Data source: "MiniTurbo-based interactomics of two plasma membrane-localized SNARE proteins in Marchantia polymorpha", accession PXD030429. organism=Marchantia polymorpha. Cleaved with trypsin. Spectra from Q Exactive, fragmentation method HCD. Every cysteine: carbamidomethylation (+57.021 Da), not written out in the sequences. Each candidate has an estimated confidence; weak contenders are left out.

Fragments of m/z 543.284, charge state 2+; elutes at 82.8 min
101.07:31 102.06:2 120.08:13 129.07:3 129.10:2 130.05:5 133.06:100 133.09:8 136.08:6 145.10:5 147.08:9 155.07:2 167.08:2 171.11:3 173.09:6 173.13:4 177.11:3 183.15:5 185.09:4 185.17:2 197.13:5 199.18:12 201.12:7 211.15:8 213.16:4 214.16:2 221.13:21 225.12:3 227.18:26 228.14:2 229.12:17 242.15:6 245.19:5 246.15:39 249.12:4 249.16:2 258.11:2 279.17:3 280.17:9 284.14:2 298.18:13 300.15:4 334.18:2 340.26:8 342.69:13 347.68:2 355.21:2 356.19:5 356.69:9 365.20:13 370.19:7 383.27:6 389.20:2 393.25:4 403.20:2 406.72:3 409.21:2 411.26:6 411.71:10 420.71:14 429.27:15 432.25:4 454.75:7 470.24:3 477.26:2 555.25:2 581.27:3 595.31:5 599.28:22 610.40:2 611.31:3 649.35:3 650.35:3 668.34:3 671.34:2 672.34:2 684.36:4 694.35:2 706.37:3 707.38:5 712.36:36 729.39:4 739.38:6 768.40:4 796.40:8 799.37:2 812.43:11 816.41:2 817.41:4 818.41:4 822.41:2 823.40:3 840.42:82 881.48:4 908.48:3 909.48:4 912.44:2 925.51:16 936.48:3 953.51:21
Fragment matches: 101.07: imm(Q), 102.06: imm(E), 133.06: y1+, 171.11: a2+, 214.16: internal LQ-CO, 228.14: y2-H2O+, 229.12: y2-NH3+, 242.15: internal LQ, 246.15: y2+, 300.15: b5++, 347.68: b6-H2O++, 355.21: b3+, 356.19: y3-H2O+, 356.69: b6++, 411.71: b7-H2O++, 420.71: b7++, 470.24: b4+, 477.26: b8++, 581.27: b5-H2O+, 599.28: b5+, 611.31: internal PRDEL, 694.35: b6-H2O+, 712.36: b6+, 739.38: internal PRDELQ, 812.43: a7+, 822.41: b7-H2O+, 823.40: b7-NH3+, 840.42: b7+, 925.51: a8+, 936.48: b8-NH3+, 953.51: b8+
Leading candidate: TPRDELQLN
Confidence: very high, 99%
Modifications: none; Monoisotopic mass: 1084.5513 Da; Explained intensity: 55%; Bonds covered: 6 of 8; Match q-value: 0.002; Observed mass: 1084.553 Da